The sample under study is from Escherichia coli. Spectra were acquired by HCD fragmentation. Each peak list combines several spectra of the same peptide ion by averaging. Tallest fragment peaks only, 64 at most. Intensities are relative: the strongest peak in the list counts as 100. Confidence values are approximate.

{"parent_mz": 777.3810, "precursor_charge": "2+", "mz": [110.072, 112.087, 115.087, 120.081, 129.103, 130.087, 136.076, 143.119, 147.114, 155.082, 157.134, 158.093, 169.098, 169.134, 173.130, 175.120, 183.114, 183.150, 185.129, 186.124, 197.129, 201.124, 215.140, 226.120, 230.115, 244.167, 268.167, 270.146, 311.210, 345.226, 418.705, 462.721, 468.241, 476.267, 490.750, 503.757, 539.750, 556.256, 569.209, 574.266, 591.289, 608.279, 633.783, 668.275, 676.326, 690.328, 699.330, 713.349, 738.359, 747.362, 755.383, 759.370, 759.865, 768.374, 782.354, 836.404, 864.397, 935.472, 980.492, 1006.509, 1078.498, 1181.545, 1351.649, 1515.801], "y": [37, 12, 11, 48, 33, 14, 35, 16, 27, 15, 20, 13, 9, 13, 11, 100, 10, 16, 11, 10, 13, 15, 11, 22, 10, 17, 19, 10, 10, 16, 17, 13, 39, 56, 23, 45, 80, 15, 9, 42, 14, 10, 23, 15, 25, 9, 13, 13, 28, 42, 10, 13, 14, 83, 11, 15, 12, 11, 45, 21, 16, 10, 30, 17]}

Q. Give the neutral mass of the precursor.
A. M = (m/z − 1.00728) × 2 = 1552.747 Da.

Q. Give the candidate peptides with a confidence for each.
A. AGPLAGYPVVDMGIR with a potassium ion in place of a proton (+37.956 Da) (unlocalised)
Est. probability: 99%

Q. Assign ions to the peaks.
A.
- 175.12: y1
- 768.37: precursor-H2O²⁺
- 476.27: y4
- 136.08: imm Y
- 226.12: b3
- 268.17: int. GPL
- 345.23: y3
- 1078.50: b11
- 158.09: y1-NH3
- 462.72: y8²⁺
- 713.35: y13²⁺
- 112.09: imm R-NH3
- 608.28: y11²⁺

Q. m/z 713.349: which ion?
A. It is y13²⁺ at m/z 713.349: the last 13 residues (PLAGYPVVDMGIR), charge 2+.

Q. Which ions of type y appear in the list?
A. y1, y3, y4, y8, y11 and y13.

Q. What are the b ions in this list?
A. b3 and b11.